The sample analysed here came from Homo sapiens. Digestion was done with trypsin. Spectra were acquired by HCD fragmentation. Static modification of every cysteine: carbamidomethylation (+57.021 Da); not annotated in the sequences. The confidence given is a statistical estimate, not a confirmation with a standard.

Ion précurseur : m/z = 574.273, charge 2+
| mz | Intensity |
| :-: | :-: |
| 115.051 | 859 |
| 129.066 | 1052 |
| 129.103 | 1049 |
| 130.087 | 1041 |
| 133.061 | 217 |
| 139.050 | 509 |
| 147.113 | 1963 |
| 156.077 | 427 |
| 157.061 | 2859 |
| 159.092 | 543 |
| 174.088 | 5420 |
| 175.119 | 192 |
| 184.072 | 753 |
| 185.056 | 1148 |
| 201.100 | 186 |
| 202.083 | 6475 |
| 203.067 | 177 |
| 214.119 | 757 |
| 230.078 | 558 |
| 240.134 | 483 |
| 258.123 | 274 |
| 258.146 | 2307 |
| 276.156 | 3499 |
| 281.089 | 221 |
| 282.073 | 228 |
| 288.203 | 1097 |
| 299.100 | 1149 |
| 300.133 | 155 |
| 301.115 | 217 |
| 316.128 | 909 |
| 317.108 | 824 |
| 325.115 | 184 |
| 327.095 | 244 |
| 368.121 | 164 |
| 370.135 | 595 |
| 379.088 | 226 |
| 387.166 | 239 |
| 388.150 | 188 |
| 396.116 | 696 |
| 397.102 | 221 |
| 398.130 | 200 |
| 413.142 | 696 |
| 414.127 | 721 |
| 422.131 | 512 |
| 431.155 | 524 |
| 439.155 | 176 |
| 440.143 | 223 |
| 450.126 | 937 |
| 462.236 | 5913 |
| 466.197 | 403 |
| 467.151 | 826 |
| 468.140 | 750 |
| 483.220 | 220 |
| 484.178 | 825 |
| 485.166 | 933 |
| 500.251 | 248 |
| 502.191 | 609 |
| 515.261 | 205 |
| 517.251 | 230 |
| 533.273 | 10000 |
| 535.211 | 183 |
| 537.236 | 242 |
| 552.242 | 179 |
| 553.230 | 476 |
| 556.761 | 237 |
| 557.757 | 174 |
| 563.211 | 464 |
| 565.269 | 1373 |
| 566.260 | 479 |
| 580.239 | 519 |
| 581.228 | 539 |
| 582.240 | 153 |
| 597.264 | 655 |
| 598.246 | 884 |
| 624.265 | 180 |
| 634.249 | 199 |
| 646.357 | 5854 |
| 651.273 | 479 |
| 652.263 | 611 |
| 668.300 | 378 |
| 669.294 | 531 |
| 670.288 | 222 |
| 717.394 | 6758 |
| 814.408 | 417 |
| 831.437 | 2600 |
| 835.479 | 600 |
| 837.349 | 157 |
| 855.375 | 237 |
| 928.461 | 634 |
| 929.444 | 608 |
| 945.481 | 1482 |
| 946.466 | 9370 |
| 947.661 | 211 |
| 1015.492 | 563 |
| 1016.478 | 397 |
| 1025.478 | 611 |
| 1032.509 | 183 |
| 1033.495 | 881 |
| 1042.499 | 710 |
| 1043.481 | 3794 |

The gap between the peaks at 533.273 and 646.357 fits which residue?
The spacing of 113.084 matches leucine or isoleucine (L/I), whose residue mass is 113.084.

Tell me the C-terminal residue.
Lysine, symbol K.

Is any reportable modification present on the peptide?
Yes. Reportable: deamidation on N3.

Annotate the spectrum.
533.273 → y4
946.466 → y8
717.394 → y6
202.083 → b2
462.236 → y3
646.357 → y5
174.088 → a2
276.156 → y2
831.437 → y7
258.146 → y2-H2O
147.113 → y1
565.269 → precursor-H2O++
299.100 → b3-H2O
185.056 → b2-NH3
129.103 → y1-H2O
130.087 → y1-NH3
485.166 → b5-NH3
316.128 → int WE
598.246 → b6-NH3
1033.495 → y9
484.178 → b5-H2O
317.108 → b3
184.072 → b2-H2O
414.127 → b4-NH3
413.142 → b4-H2O
597.264 → b6-H2O
928.461 → y8-H2O
502.191 → b5
929.444 → y8-NH3
1015.492 → y9-H2O
230.078 → int N(deam)N
159.092 → immonium W
431.155 → b4
814.408 → y7-NH3
1016.478 → y9-NH3
668.300 → b7-H2O
258.123 → int AW
500.251 → int LAWE
387.166 → int AWE
517.251 → y9++
301.115 → int N(deam)NA
515.261 → y4-H2O
388.150 → int SN(deam)NA
203.067 → int SN(deam)

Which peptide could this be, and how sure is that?
NSN(deam)NALAWEK
Estimated confidence: confident, 99%

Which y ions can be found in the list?
y1, y2, y3, y4, y5, y6, y7, y8 and y9.

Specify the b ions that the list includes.
b2, b3, b4 and b5.

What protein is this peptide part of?
Epidermal growth factor-like protein 6 (EGFL6, Q8IUX8), residues 484 to 493.

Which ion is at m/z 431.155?
The annotation at m/z 431.155 is b4, which stands for the first 4 residues (NSNN), charge 1+.